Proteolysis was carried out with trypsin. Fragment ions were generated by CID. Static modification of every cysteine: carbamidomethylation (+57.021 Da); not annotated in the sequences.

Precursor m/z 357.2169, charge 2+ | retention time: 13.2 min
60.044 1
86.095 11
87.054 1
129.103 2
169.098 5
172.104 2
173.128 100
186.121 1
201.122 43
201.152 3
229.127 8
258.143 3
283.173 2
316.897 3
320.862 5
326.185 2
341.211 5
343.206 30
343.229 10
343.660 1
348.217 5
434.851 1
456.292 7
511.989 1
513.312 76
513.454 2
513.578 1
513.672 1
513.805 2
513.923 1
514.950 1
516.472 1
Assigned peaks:
| m/z | ion |
|---|---|
| 343.206 | y3 +PAR |
| 456.292 | y4 +I |
| 513.312 | y5 +G |
| 201.122 | b2 +SL |
| 258.143 | b3 +G |
| 229.127 | y2-NH3 |
| 326.185 | y3-NH3 |
| 60.044 | a1 |
| 173.128 | a2 |
| 348.217 | precursor-H2O++ |
| 169.098 | PA internal |
| 86.095 | immonium L/I |
Top candidate: SLGIPAR [favoured]